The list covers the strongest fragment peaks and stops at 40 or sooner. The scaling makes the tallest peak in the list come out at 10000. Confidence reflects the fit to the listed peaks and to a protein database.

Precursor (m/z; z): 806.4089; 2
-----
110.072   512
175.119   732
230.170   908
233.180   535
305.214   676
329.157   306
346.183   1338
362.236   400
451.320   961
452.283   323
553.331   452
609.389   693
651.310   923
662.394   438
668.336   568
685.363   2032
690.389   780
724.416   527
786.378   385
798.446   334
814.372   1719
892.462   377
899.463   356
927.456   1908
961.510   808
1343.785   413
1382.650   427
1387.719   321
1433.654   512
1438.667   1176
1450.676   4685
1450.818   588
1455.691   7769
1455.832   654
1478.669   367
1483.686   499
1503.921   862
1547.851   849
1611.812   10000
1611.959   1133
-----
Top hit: [TMTpro]-GC[Carbamidomethyl]EYIPIENGR, probability 99%
Modifications: a TMTpro tag on the N-terminus and carbamidomethylation on C2
Elemental formula: C63[13C]7H111N17[15N]2O22S
Theoretical neutral mass: 1610.8047 Da
Explained intensity: 46%
Cleavages seen: 6 of 10
From protein: Complement factor H-like (LOC103048864, A0A9F2R5A7)
Precursor neutral mass: 1610.803 Da
Order not shown by the fragments: C2-E3, P6-E8, N9-G10
Annotation:
175.119: y1
305.214: tag ion
329.157: y3-NH3
346.183: y3
362.236: b1
651.310: b3
668.336: y6-NH3
685.363: y6
786.378: a4
798.446: y7
814.372: b4
899.463: a5
927.456: b5
961.510: y8
1611.812: prec

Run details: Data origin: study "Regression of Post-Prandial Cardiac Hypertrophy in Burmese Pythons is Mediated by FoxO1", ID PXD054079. organism=Python bivittatus. Sample details: material: heart ventricle tissue; mixed: pooled feeding timepoints (TMT multiplex). The protein sample was treated with trypsin for digestion. The instrument was Q Exactive HF-X. The peak lists were processed by MaxQuant, which moves fragments of known charge to their 1+ m/z.